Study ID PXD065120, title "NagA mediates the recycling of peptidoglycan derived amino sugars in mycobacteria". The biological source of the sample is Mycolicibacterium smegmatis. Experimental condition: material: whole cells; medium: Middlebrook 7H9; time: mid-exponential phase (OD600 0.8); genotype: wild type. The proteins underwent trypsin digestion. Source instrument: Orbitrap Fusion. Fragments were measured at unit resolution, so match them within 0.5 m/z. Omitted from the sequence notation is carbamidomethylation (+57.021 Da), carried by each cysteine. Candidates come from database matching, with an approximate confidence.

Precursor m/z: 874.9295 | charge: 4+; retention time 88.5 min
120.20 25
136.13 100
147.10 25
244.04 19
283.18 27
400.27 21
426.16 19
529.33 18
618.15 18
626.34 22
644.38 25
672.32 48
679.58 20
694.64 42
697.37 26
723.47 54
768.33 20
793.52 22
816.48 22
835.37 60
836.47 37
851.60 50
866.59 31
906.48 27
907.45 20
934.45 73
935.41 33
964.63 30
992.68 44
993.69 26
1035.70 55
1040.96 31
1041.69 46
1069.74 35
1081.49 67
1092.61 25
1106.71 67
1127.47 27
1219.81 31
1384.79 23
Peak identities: y1 (147.10), y7 (793.52), y12 (1384.79), y18^2 (992.68), y19^2 (1040.96), y19^3 (694.64), y20^2 (1069.74), y21^2 (1127.47), b6 (672.32), b7 (835.37), b8 (934.45), b9 (1081.49), y11^2 or a6 (644.38), immonium F (120.20), immonium Y (136.13), b7 13C (836.47), b8 13C (935.41)
Suggested sequence: REGAEEYVFYDGPPFANGLPHYGHLLTGYVK (0.90)
Mods: none | Precursor mass error: +0.0 ppm | Matched intensity: 51% | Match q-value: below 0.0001 | Species: Mycolicibacterium smegmatis | Residues whose order the peaks leave open: R1-E6, P14-L19, P20-H24, L25-V30